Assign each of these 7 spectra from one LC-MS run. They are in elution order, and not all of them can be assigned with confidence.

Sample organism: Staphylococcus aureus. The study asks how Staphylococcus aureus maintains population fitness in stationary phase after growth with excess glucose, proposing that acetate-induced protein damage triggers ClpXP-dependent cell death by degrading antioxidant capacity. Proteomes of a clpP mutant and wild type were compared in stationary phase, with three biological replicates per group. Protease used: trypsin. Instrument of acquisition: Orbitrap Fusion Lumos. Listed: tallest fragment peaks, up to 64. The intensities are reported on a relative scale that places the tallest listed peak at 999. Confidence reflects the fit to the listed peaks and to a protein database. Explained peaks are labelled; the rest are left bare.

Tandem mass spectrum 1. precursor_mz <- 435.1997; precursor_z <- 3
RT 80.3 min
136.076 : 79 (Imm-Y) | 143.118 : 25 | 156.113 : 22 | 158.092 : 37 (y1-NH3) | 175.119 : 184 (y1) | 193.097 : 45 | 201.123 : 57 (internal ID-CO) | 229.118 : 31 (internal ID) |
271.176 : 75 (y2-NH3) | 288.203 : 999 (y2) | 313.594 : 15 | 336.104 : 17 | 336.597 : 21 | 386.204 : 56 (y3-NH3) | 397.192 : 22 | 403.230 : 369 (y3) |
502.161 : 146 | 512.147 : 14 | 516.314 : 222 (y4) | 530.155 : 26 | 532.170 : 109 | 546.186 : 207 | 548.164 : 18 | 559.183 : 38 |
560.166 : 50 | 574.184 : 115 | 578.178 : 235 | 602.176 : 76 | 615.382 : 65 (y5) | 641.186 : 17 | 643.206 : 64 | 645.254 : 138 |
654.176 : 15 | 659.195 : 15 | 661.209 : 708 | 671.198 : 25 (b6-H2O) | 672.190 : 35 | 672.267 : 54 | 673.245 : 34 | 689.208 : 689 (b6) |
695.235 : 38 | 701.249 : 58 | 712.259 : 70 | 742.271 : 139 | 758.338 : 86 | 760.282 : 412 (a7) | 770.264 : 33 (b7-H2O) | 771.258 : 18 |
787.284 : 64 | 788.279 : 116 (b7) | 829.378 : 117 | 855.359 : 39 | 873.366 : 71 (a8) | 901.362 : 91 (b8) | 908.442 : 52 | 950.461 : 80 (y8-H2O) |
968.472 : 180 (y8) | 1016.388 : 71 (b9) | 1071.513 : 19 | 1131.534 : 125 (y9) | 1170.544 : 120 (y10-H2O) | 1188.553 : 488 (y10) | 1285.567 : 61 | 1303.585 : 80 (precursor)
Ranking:
1. DGYSVEVIDLR + a calcium ion in place of two protons (+37.947 Da) (site open) (prob. 0.90)
Measured neutral mass: 1302.577 Da

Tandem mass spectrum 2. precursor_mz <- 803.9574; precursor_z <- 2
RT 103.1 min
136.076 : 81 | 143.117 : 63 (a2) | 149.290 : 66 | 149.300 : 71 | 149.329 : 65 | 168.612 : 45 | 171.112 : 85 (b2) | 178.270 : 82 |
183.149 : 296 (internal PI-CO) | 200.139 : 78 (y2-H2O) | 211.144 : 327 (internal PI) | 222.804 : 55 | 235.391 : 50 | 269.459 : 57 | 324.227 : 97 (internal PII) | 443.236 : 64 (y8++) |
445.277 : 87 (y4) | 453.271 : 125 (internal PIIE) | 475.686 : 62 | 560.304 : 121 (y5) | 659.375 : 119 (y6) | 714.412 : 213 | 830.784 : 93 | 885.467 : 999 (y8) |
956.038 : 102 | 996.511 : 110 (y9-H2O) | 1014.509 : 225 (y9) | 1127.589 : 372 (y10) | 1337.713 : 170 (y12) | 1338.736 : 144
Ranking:
1. GLVPIIEPEVN(deam)INAK (prob. 0.95)
Mods: deamidation on N11; From protein: Fructose-bisphosphate aldolase class 1 (fda, P67472); Position in protein: 169-183; Measured neutral mass: 1605.900 Da

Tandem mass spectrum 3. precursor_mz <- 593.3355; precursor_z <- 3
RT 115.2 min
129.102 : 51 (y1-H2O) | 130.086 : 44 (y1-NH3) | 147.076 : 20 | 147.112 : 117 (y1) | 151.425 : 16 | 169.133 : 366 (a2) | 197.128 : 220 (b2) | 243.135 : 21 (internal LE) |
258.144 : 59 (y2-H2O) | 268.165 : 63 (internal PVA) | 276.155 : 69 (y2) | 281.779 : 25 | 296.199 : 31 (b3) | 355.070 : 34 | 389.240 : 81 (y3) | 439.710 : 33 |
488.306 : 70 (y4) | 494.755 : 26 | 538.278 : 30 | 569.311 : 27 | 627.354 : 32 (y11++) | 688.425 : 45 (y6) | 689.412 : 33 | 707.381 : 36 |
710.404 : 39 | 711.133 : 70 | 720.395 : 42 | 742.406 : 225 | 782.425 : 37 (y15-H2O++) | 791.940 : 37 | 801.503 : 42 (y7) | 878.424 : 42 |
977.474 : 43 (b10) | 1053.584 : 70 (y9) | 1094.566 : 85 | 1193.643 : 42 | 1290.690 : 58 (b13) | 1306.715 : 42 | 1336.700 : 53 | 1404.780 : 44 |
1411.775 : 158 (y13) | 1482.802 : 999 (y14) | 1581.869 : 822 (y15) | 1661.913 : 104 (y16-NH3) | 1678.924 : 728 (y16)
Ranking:
1. VPVATGSLTELTVVLEK with a sodium ion in place of a proton (+21.982 Da) (unlocalised) (prob. 0.90)
Measured neutral mass: 1776.985 Da

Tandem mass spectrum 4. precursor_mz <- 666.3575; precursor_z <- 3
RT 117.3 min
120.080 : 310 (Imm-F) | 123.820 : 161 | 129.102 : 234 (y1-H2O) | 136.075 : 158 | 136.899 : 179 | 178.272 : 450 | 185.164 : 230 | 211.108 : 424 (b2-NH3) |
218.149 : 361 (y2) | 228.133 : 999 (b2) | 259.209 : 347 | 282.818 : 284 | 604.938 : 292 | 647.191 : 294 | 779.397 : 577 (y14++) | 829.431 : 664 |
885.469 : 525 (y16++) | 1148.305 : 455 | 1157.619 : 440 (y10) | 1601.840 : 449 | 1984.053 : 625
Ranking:
1. VQLVGDDLFVTNTEILAK, carrying a sodium ion in place of a proton (+21.982 Da) at an undetermined site (prob. 0.40)
Measured neutral mass: 1996.051 Da

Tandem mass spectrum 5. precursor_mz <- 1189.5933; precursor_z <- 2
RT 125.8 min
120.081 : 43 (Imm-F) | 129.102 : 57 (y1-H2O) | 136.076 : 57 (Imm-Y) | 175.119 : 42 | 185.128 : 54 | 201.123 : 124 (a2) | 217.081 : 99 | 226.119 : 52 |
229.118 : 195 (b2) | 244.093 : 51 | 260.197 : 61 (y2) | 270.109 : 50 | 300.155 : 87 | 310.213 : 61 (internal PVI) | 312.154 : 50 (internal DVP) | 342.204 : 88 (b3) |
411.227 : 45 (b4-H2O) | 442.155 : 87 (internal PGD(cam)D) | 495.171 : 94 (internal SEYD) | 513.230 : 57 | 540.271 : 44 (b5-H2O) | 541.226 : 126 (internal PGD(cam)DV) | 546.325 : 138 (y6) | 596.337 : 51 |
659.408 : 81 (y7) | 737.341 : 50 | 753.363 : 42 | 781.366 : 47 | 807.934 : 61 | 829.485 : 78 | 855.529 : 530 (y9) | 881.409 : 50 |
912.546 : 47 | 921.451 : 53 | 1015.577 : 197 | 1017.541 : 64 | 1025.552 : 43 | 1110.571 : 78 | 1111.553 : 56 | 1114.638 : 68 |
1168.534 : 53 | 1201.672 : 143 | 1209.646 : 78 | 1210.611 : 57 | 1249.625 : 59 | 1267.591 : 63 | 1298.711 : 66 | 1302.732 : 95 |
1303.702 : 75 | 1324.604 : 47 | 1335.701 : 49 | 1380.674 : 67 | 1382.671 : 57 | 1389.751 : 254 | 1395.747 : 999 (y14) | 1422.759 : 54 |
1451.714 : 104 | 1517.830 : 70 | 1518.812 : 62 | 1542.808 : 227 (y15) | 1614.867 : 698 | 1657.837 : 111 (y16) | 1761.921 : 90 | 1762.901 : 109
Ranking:
1. DLLSEYDFPGD(cam)DVPVIAGSALK (prob. 0.20)
2. DLLSEYDFPGDD(cam)VPVIAGSALK (prob. 0.20)
Measured neutral mass: 2377.172 Da

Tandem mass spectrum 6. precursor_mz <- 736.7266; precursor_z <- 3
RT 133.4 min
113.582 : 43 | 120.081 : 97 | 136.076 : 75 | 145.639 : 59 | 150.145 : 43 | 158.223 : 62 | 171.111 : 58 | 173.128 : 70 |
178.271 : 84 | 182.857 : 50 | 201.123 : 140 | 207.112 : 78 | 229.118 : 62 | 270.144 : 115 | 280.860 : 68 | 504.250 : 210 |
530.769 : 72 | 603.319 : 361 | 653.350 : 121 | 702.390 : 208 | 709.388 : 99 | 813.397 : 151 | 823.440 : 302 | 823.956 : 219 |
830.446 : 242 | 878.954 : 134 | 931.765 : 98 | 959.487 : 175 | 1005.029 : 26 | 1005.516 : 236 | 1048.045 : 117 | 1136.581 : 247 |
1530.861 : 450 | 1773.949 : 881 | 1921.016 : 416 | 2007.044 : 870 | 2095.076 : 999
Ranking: no reliable match
Measured neutral mass: 2207.158 Da

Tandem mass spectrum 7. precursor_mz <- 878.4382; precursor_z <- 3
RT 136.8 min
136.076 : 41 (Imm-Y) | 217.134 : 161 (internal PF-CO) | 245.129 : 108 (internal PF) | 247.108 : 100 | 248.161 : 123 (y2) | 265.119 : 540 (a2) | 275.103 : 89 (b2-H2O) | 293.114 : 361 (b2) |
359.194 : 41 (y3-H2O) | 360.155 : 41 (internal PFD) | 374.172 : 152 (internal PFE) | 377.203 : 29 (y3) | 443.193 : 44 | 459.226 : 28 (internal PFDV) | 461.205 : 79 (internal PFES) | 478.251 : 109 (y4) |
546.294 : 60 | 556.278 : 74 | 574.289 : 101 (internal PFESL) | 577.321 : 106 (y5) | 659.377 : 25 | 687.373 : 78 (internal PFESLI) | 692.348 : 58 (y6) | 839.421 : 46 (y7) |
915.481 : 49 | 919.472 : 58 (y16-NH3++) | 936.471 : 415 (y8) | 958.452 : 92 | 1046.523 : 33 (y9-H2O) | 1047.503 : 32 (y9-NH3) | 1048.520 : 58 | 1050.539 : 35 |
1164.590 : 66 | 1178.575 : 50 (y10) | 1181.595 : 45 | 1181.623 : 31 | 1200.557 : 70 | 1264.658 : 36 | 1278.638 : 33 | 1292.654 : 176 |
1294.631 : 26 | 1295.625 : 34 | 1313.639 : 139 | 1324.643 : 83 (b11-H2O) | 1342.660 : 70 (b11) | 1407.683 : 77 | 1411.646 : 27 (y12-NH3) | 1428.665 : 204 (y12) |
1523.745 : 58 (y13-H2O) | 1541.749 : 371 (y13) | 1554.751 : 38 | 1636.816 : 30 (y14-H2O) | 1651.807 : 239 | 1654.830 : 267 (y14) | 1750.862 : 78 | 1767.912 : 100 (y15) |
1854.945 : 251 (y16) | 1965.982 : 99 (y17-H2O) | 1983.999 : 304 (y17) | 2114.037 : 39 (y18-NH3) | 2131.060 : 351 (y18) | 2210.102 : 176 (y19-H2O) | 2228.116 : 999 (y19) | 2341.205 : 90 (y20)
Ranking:
1. EYLPFESLILDLNQPFDVTETK with a sodium ion in place of a proton (+21.982 Da) (unlocalised) (prob. 0.90)
From protein: Small ribosomal subunit protein uS9 (rpsI, P66645); Position in protein: 37-58; Measured neutral mass: 2632.293 Da